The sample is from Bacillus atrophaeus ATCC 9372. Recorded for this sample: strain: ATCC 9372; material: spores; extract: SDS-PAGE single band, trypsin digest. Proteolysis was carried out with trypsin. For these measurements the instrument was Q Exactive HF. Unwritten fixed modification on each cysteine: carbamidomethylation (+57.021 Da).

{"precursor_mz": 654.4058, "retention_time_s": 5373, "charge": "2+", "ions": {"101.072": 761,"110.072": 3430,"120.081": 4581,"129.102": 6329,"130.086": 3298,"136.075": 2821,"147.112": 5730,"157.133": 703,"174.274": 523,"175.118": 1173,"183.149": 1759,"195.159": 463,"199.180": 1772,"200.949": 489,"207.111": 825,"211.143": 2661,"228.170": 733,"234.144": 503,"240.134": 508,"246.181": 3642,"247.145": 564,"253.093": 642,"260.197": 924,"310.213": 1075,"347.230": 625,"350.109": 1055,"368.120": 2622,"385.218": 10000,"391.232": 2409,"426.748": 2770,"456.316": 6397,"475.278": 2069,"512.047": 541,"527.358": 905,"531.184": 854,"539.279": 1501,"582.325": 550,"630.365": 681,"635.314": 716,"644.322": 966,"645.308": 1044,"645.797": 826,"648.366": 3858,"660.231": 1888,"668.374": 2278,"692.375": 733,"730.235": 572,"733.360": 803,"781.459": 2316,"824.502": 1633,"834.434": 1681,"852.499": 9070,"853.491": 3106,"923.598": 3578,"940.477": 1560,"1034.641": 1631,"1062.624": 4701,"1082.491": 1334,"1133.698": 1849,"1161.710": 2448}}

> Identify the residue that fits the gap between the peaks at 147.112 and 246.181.
Here the gap is 99.069, a match for valine (V) with its residue mass of 99.068.

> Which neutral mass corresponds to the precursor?
1306.797 Da, from (m/z − 1.00728) × 2.

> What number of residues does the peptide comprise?
Peptide length = 12 residues.

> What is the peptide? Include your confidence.
RIDPSVLAPLVK
Match confidence: near certain

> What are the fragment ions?
- 147.11: y1
- 246.18: y2
- 456.32: y4
- 527.36: y5
- 923.60: y9
- 385.22: b3
- 668.37: b6
- 781.46: b7
- 391.23: b7^2+
- 852.50: b8
- 426.75: b8^2+
- 475.28: b9^2+
- 1062.62: b10
- 1161.71: b11
- 129.10: y1-H2O
- 130.09: y1-NH3
- 228.17: y2-H2O
- 1133.70: y11-H2O
- 824.50: a8
- 1034.64: a10
- 183.15: int PL-CO
- 211.14: int PL
- 310.21: int PLV